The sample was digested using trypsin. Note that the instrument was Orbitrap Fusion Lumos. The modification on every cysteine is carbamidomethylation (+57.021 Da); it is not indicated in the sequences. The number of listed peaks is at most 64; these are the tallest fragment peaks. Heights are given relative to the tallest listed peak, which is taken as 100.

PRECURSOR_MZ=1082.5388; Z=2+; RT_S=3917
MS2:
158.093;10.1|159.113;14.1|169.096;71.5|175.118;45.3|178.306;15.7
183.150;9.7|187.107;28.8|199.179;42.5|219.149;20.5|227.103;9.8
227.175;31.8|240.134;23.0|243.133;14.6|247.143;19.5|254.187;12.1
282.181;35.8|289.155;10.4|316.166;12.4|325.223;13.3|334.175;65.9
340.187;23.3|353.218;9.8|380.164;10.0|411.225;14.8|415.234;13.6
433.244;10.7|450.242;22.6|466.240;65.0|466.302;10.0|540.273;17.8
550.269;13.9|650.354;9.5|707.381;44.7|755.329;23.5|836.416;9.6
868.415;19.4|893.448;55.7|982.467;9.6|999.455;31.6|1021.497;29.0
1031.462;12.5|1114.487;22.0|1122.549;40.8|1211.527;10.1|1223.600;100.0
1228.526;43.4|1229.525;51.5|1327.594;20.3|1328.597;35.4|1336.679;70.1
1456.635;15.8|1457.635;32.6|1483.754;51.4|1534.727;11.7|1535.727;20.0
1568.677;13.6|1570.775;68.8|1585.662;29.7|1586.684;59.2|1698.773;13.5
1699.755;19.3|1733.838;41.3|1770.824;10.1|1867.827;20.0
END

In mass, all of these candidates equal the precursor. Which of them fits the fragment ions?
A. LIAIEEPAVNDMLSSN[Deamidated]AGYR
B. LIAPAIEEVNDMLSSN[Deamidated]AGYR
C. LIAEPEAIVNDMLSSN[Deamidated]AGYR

Answer: B

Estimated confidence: 98%
Fragment assignments: 175.118 [y(1)], 466.240 [y(4)], 755.329 [y(7)], 868.415 [y(8)], 999.455 [y(9)], 1114.487 [y(10)], 1228.526 [y(11)], 1327.594 [y(12)], 1456.635 [y(13)], 1698.773 [y(15)], 227.175 [b(2)], 466.302 [b(5)], 158.093 [y(1)-NH3], 199.179 [a(2)], 240.134 [APA internal], 282.181 [IAP internal], 353.218 [IAPA internal], 411.225 [PAIE internal], 1229.525 [y(11)+i]